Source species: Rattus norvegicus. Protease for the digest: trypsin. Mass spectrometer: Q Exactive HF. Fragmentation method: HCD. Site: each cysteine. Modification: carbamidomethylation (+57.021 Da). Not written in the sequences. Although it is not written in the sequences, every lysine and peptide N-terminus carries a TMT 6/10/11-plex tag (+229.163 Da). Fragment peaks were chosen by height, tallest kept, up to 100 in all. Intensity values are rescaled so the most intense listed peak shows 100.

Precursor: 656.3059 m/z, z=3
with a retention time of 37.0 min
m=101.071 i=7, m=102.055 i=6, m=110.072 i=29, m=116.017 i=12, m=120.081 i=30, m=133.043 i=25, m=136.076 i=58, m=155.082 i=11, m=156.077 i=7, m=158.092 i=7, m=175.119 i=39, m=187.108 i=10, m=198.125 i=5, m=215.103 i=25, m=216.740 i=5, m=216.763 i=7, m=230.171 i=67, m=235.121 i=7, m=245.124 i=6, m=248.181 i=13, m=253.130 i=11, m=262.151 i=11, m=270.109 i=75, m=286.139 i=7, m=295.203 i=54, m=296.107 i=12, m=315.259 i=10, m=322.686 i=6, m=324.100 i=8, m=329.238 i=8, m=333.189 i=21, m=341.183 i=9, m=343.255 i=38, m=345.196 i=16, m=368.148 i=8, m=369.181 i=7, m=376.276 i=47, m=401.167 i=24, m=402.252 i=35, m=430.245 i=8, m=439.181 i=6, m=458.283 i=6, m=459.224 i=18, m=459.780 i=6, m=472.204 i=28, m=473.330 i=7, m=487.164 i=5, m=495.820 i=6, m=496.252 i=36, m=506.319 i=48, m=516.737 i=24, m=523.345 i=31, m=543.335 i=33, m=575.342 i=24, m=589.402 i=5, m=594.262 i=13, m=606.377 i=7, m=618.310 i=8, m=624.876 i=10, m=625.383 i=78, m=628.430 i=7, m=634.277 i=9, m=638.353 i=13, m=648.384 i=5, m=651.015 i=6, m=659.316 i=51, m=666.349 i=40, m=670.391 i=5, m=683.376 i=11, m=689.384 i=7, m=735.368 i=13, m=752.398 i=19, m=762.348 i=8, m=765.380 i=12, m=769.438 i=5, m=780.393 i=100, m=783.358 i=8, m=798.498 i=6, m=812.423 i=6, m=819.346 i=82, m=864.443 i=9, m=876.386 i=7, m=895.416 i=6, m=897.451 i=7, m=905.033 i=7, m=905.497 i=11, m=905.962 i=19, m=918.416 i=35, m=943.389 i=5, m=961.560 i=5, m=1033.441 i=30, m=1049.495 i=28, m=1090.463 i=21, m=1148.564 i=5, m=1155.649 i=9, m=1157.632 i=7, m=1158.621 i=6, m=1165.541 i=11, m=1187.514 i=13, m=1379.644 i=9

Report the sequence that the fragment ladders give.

Neutral precursor mass: 1965.896 Da, from m/z 656.3059 at charge 3+.

y series read C-terminus first; origin at water plus a proton (19.018):
y1 175.119: +156.101 = R
y2 262.151: +87.032 = S
y3 333.189: +71.038 = A
y4 496.252: +163.063 = Y
y5 659.316: +163.064 = Y
y6 819.346: +160.030 = C(+57.02)
y7 918.416: +99.070 = V
y8 1033.441: +115.025 = D
y9 1090.463: +57.022 = G
y10 1187.514: +97.051 = P
From the last y ion to the intact peptide (MH+): 779.39 = residues not identified by this step

b series, N-terminal residue first, counted from a proton (1.007):
b1 343.255: +342.248 = L/I with the terminal +229.16
b2 506.319: +163.064 = Y
b3 666.349: +160.030 = C(+57.02)
b4 780.393: +114.044 = N
b ion 1049.495: +269.102 = residues not identified by this step
b ion 1148.564: +99.069 = V

The matched sequence, LYCNPGDVCYYASR, has a theoretical mass of 1965.892 Da. Telling L from I takes more than these masses.

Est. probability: 0.99
Ions assigned: y1+ (175.119), y2+ (262.151), y3+ (333.189), y4+ (496.252), y5+ (659.316), y6+ (819.346), y7+ (918.416), y8+ (1033.441), y9+ (1090.463), y10+ (1187.514), y10++ (594.262), b1+ (343.255), b2+ (506.319), b3+ (666.349), b4+ (780.393), b7+ (1049.495), b8+ (1148.564), y1-NH3+ (158.092), y2-NH3+ (245.124), y6-H2O++ (401.167), a1+ (315.259), a3+ (638.353), a4+ (752.398), PGD internal (270.109), CYY internal (487.164), immonium C(cam) (133.043), immonium Y (136.076), whole tag (230.171)